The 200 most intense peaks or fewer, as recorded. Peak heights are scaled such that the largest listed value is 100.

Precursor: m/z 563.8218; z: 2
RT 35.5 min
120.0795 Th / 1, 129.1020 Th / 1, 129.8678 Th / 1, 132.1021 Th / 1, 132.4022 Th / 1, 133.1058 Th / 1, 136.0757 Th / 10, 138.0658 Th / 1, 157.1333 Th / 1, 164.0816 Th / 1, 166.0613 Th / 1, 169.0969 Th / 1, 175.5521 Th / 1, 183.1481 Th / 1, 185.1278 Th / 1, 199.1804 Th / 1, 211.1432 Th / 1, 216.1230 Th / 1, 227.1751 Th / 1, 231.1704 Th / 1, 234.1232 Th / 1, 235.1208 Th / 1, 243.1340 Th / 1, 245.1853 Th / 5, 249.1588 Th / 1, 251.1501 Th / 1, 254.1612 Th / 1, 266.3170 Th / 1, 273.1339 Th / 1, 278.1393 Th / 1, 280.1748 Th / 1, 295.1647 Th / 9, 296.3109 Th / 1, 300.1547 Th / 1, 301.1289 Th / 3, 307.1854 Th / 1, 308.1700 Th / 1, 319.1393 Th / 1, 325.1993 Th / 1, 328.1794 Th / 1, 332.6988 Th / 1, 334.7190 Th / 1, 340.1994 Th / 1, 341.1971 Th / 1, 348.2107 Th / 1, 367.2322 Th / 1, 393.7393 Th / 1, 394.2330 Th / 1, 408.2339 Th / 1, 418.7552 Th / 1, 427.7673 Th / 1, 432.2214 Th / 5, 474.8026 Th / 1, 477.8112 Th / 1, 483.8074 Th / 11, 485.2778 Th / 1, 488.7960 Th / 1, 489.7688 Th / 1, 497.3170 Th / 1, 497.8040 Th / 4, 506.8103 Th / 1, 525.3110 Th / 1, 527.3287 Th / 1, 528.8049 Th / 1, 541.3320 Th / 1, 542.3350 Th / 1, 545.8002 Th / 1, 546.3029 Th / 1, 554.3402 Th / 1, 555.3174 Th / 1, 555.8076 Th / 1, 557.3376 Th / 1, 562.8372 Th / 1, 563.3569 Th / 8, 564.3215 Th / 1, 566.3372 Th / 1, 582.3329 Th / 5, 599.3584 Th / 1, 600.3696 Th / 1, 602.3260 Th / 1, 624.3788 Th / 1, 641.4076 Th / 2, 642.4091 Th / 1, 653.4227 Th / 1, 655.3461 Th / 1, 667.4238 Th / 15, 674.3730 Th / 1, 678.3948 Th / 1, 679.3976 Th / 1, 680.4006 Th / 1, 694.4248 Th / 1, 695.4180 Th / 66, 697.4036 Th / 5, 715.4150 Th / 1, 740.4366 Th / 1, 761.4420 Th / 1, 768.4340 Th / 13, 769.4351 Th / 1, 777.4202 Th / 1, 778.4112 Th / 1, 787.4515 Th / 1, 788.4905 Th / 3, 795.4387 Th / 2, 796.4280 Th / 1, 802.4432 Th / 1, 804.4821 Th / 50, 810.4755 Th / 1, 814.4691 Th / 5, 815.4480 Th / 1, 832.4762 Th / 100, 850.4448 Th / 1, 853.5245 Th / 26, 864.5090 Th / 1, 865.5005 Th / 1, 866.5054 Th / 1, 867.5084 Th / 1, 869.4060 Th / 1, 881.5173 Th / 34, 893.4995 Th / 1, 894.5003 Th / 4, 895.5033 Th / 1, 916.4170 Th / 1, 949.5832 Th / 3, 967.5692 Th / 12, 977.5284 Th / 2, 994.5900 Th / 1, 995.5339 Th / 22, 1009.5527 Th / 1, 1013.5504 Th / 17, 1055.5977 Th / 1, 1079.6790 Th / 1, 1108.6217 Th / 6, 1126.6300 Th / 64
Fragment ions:
- y1, 132.1021
- y1 13C, 133.1058
- Imm-Y, 136.0757
- b2, 169.0969
- int LH, 251.1501
- int PR, 254.1612
- int HY-CO, 273.1339
- y2, 295.1647
- int HY, 301.1289
- b3-H2O, 307.1854
- b3-NH3, 308.1700
- b3, 325.1993
- b7++, 348.2107
- b8-NH3++, 408.2339
- y3, 432.2214
- a5, 497.3170
- b5, 525.3110
- a6, 554.3402
- b6, 582.3329
- y5, 602.3260
- int PRSIGL, 624.3788
- a7, 667.4238
- b7-NH3, 678.3948
- b7-NH3 13C, 679.3976
- b7-NH3 13C2, 680.4006
- b7, 695.4180
- y6, 715.4150
- y7, 802.4432
- a8, 804.4821
- b8-H2O, 814.4691
- b8-NH3, 815.4480
- b8, 832.4762
- b9-H2O, 977.5284
- b9, 995.5339
- y9, 1055.5977
- p, 1126.6300
Best candidate: APRSIGLHYL
Estimated confidence: confident
Next best: -
Calculated monoisotopic mass: 1125.6295 Da

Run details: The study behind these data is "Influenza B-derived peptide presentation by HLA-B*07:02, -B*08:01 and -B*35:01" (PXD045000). Species sampled: Homo sapiens. The sample: strain: C1R.B*07:02; material: B-lymphoblastoid cells; genotype: transfected with HLA-B*07:02; treatment: uninfected; extract: HLA class I peptides immunopurified with W6/32 antibody; fraction: pool 1. The spectra come from peptides that were not subjected to protease digestion. The measurements were made on Q Exactive.